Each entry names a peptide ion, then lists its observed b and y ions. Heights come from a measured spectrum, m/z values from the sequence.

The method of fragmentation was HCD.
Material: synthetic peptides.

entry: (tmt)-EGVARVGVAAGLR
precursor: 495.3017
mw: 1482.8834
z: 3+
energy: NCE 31
mass_to_charge: [175.119, 244.153, 288.203, 345.224, 359.213, 371.724, 416.262, 421.258, 449.783, 487.299, 499.303, 515.303, 534.835, 563.346, 570.340, 598.851, 643.389, 655.393, 742.457, 1125.685, 1196.695]
h: [76, 2, 2, 8, 11, 55, 14, 4, 6, 47, 8, 34, 21, 33, 21, 100, 47, 61, 31, 2, 5]
label: ["y1", "y5++", "y2", "y3", "b1", "b5++", "y4", "b6++", "y9++", "y5", "b8++", "b3", "y11++", "y12++", "b10++", "b11++", "y7", "b12++", "y8", "y12", "b11"]

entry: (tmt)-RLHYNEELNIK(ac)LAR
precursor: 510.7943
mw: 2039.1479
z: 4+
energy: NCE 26
mass_to_charge: [175.119, 180.124, 246.156, 265.176, 321.719, 348.193, 359.240, 378.740, 391.207, 466.916, 504.610, 521.785, 529.346, 586.307, 642.430, 642.849, 699.870, 756.412, 841.465]
h: [8, 3, 18, 9, 14, 5, 57, 5, 4, 3, 5, 15, 68, 73, 22, 50, 100, 54, 6]
label: ["y1", "y3++", "y2", "y4++", "y5++", "b6+++", "y3", "y6++", "b7+++", "b9+++", "b10+++", "b6++", "y4", "b7++", "y5", "b8++", "b9++", "b10++", "b11++"]

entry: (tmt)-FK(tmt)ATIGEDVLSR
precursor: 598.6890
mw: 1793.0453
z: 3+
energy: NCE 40
mass_to_charge: [175.119, 262.151, 367.752, 375.235, 377.239, 403.270, 453.794, 474.303, 510.336, 538.847, 589.330, 603.368, 660.882, 709.414, 710.416, 718.373, 766.958, 775.394, 810.474, 888.479, 989.526, 1060.563]
h: [100, 6, 10, 5, 9, 9, 23, 46, 10, 9, 11, 13, 83, 7, 11, 2, 2, 12, 4, 4, 5, 4]
label: ["y1", "y2", "b2++", "y3", "b1", "b3++", "b4++", "y4", "b5++", "b6++", "y5", "b7++", "b8++", "y11++", "b9++", "y6", "b10++", "y7", "b11++", "y8", "y9", "y10"]

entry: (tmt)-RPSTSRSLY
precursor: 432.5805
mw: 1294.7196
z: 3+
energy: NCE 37
mass_to_charge: [182.081, 193.639, 242.166, 295.165, 336.206, 379.722, 386.271, 457.772, 501.288, 538.298, 557.830, 625.330, 726.378, 758.436, 813.410, 910.463]
h: [100, 28, 12, 4, 4, 12, 11, 5, 4, 9, 8, 56, 41, 8, 31, 67]
label: ["y1", "b1++", "b2++", "y2", "b4++", "b5++", "b1", "b6++", "b7++", "y4", "b8++", "y5", "y6", "b5", "y7", "y8"]

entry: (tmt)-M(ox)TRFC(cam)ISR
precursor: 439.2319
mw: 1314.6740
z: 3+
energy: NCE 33
mass_to_charge: [175.119, 262.151, 268.136, 317.681, 341.671, 375.235, 377.206, 391.215, 419.721, 470.245, 471.230, 478.253, 527.772, 535.266, 571.288, 682.334]
h: [26, 17, 3, 4, 5, 21, 5, 2, 100, 24, 8, 2, 3, 17, 4, 10]
label: ["y1", "y2", "y4++", "b3++", "y5++", "y3", "b1", "b4++", "y6++", "y7++", "b5++", "b2", "b6++", "y4", "b7++", "y5"]

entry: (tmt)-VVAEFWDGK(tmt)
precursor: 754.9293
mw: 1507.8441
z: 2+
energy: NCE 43
mass_to_charge: [329.239, 376.276, 428.307, 433.297, 499.344, 548.324, 628.387, 734.403, 775.455, 881.472, 961.534, 1010.514, 1076.561, 1081.552, 1180.620]
h: [100, 14, 51, 88, 29, 15, 35, 10, 10, 7, 1, 3, 5, 5, 4]
label: ["b1", "y1", "b2", "y2", "b3", "y3", "b4", "y4", "b5", "y5", "b6", "y6", "b7", "y7", "y8"]

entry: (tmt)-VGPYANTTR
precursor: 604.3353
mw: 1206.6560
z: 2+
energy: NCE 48
mass_to_charge: [175.119, 276.167, 329.239, 377.214, 386.260, 483.313, 491.257, 562.294, 646.376, 717.413, 725.358, 822.410, 831.456, 879.432, 932.504]
h: [89, 24, 62, 11, 100, 7, 9, 12, 57, 27, 7, 9, 15, 25, 2]
label: ["y1", "y2", "b1", "y3", "b2", "b3", "y4", "y5", "b4", "b5", "y6", "y7", "b6", "y8", "b7"]

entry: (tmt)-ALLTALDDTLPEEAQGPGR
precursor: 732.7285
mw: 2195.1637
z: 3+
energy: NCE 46
mass_to_charge: [175.119, 301.207, 329.193, 386.215, 414.291, 514.273, 527.375, 585.310, 628.423, 699.460, 714.353, 812.544, 843.396, 927.571, 940.448, 1042.598, 1053.532, 1143.646]
h: [16, 40, 7, 18, 74, 9, 64, 25, 75, 78, 28, 15, 23, 21, 100, 19, 5, 4]
label: ["y1", "b1", "y3", "y4", "b2", "y5", "b3", "y6", "b4", "b5", "y7", "b6", "y8", "b7", "y9", "b8", "y10", "b9"]

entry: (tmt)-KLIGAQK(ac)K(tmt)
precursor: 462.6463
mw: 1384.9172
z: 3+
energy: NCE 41
mass_to_charge: [273.694, 321.231, 337.724, 376.276, 471.349, 546.381, 584.433, 641.455, 674.440, 712.492, 802.498]
h: [6, 2, 3, 100, 72, 44, 10, 10, 9, 5, 5]
label: ["y2++", "b4++", "y3++", "y1", "b2", "y2", "b3", "b4", "y3", "b5", "y5"]

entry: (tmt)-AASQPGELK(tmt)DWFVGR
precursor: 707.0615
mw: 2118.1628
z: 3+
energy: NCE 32
mass_to_charge: [587.335, 625.366, 664.357, 728.414, 766.925, 894.988, 973.033, 983.536]
h: [25, 12, 62, 100, 25, 12, 12, 25]
label: ["b4", "y8++", "y5", "b10++", "y11++", "b12++", "b14++", "b8"]

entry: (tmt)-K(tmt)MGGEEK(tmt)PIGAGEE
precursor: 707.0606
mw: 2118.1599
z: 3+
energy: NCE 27
mass_to_charge: [148.060, 277.103, 294.218, 334.124, 359.738, 388.249, 405.162, 416.759, 462.183, 481.281, 515.293, 545.802, 672.320, 724.431, 772.957, 829.499, 986.561, 1029.578, 1090.597, 1158.620]
h: [12, 4, 9, 5, 11, 7, 5, 5, 9, 23, 2, 26, 44, 100, 4, 21, 9, 5, 4, 4]
label: ["y1", "y2", "b1++", "y3", "b2++", "b3++", "y4", "b4++", "y5", "b5++", "y8++", "b6++", "y7", "b7++", "b8++", "b9++", "b13++", "y8", "b6", "y9"]

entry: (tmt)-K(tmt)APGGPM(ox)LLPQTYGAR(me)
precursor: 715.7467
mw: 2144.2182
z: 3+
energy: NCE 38
mass_to_charge: [189.135, 294.218, 317.193, 329.736, 378.263, 403.711, 406.773, 435.284, 460.253, 480.257, 483.810, 557.328, 587.428, 613.870, 658.465, 670.412, 709.363, 744.387, 806.416, 812.539, 869.561, 919.500, 1032.584, 1339.817, 1487.767]
h: [12, 4, 3, 12, 3, 13, 9, 26, 2, 4, 9, 54, 10, 32, 10, 18, 7, 1, 100, 3, 7, 13, 7, 1, 1]
label: ["y1", "b1++", "y3", "b2++", "b3++", "y7++", "b4++", "b5++", "y8++", "y4", "b6++", "b7++", "b1", "b8++", "b2", "b9++", "y6", "y14++", "y7", "b4", "b5", "y8", "y9", "b9", "y14"]